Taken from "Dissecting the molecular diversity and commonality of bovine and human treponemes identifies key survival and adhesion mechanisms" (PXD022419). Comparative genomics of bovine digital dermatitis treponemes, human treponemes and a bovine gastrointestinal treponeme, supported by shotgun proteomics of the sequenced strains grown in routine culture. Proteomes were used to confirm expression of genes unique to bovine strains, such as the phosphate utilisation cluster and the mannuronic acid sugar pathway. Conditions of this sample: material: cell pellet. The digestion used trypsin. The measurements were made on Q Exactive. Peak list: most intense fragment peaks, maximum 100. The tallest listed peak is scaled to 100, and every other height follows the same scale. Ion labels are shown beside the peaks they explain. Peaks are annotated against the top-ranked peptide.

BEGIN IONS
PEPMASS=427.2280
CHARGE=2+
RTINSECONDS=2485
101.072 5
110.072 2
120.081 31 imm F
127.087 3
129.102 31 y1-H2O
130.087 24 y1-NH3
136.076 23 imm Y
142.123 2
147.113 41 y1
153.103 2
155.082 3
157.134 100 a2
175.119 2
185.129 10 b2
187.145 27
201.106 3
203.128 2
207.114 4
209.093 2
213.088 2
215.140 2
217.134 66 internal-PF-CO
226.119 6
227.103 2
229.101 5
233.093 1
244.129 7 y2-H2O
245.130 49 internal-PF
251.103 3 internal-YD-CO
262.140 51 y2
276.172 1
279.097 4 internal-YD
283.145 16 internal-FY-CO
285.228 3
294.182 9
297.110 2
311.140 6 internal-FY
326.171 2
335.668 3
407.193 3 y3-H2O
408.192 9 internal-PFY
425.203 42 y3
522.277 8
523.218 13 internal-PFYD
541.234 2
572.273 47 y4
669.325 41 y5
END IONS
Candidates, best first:
1. ALPFYDK (99%)
Modifications: none; Elemental formula: C42H60N8O11; Theoretical neutral mass: 852.4382 Da; Precursor error: +3.9 ppm; Matched intensity: 86%; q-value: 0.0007; Residues whose order the peaks leave open: A1-L2